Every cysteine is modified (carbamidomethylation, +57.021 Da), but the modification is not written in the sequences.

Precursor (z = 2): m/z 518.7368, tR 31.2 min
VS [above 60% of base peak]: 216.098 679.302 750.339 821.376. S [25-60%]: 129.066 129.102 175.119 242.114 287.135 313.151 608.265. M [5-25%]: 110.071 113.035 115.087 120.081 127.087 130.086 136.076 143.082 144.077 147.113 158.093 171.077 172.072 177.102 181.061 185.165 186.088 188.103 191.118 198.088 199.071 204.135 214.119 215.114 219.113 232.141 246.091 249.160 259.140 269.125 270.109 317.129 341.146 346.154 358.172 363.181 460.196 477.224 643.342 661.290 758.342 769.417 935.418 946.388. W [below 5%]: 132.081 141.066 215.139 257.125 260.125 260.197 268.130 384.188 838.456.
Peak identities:
175.119: y1
232.141: y2
363.181: y3
477.224: y4
608.265: y5
679.302: y6
750.339: y7
821.376: y8
935.418: y9
216.098: b2
287.135: b3
358.172: b4
158.093: y1-NH3
215.114: y2-NH3
346.154: y3-NH3
460.196: y4-NH3
198.088: b2-H2O
199.071: b2-NH3
269.125: b3-H2O
270.109: b3-NH3
341.146: b4-NH3
188.103: a2
259.140: a3
115.087: int. AA-CO
143.082: int. AA
186.088: int. NA
214.119: int. AAA
246.091: int. MN
257.125: int. NAA
317.129: int. AMN
Best candidate: TNAAAMNMGR - 99%
Modifications: none
Molecular formula: C39H69N15O14S2
Monoisotopic mass: 1035.4590 Da
Precursor mass error: +0.1 ppm
Bonds covered: 9 of 9
Order not fixed by the main ion series: none

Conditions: The specimen is from Homo sapiens. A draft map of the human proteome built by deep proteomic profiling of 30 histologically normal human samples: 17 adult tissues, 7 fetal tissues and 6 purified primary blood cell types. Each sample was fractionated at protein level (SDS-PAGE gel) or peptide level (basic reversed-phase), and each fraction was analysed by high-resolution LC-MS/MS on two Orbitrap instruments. The sample: clinical group: histologically normal; time: adult; material: liver; extract: basic reversed-phase peptide fractionation; method: basic reversed-phase fractionation, LTQ Orbitrap Elite; fraction: 17. Digestion was done with trypsin. Peptide fragmentation: HCD.